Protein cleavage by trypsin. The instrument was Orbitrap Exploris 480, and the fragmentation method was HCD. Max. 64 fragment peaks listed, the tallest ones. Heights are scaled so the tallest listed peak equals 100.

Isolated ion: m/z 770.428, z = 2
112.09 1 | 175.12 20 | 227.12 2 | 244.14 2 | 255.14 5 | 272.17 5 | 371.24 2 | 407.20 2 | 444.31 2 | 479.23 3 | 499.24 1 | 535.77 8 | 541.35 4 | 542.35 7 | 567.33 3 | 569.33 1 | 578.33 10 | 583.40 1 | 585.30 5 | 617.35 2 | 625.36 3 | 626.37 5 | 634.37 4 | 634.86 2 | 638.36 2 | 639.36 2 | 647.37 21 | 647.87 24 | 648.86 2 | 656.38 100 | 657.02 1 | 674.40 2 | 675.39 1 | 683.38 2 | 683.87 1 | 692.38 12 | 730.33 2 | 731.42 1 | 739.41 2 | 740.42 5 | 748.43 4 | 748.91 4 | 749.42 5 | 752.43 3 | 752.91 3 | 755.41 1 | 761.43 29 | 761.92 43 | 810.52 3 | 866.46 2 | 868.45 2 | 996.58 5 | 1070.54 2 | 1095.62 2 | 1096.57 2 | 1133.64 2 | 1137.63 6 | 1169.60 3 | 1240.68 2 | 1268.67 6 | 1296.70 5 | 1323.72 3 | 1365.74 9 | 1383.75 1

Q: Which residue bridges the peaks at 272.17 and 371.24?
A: The difference is 99.07, which corresponds to valine (V), residue mass 99.07.

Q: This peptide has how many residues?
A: Peptide length = 13 residues.

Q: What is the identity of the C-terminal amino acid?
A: The residue is arginine (R).

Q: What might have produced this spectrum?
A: SRYHGEQVLVVPR [secure]

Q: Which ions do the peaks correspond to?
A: 761.92 is parent-NH3^2; 761.43 is parent-H2O^2; 175.12 is y1; 1365.74 is b12; 535.77 is b9^2; 1268.67 is b11; 996.58 is y9; 255.14 is y2-NH3; 1296.70 is y11; 585.30 is b10^2; 272.17 is y2; 1169.60 is b10; 479.23 is b8^2; 810.52 is y7; 567.33 is y10^2; 683.38 is b12^2; 227.12 is b2-NH3; 244.14 is b2; 730.33 is b6; 648.86 is y11^2; 371.24 is y3; 1133.64 is y10; 1240.68 is a11; 1070.54 is b9; 407.20 is b3; 583.40 is y5; 112.09 is R-NH3 immonium

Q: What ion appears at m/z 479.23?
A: The peak at m/z 479.23 belongs to b8^2, i.e. the first 8 residues (SRYHGEQV), charge 2+.

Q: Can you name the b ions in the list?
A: b2, b3, b6, b8, b9, b10, b11 and b12.

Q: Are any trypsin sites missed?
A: Missed cleavages: 1; C-terminal to R2.

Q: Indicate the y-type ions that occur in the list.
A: y1, y2, y3, y5, y7, y9, y10 and y11.